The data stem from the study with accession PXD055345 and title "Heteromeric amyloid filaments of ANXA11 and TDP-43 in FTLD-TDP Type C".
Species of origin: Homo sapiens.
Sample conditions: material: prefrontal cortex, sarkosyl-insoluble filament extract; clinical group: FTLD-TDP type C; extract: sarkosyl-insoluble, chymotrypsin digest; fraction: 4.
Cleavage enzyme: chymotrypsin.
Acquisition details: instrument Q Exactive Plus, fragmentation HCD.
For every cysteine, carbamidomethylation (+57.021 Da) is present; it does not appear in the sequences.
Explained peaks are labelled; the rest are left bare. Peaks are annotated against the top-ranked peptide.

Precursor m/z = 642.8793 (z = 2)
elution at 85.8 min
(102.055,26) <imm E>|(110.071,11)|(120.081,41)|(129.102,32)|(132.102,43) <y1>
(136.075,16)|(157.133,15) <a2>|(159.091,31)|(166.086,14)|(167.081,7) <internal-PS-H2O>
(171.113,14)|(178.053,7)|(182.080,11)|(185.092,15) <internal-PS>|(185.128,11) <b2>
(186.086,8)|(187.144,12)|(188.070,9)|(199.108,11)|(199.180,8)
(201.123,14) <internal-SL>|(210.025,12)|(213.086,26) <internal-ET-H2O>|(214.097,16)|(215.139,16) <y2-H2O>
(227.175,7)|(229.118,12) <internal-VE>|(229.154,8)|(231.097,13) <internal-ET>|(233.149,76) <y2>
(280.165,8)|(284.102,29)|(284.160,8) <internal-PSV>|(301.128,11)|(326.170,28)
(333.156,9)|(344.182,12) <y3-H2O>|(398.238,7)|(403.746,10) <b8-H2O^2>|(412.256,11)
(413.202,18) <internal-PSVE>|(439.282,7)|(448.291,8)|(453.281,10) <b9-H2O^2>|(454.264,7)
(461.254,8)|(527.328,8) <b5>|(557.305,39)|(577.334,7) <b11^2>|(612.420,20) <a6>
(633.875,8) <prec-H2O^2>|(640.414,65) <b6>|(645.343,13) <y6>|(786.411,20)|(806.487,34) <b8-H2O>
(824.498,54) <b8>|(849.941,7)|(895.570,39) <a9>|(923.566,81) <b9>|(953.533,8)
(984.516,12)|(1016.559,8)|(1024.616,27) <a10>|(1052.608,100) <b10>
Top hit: AIVRSLPSVETL, high, 99%
Mods: none
Formula: C57H101N15O18
Calculated mass: 1283.7449 Da
Mass error: -0.7 ppm
Backbone bonds with an ion: 7 of 11
Observed mass: 1283.744 Da
Cleavage: one end was not made by the enzyme
Residues whose order the peaks leave open: A1-I2, V3-S5, P7-S8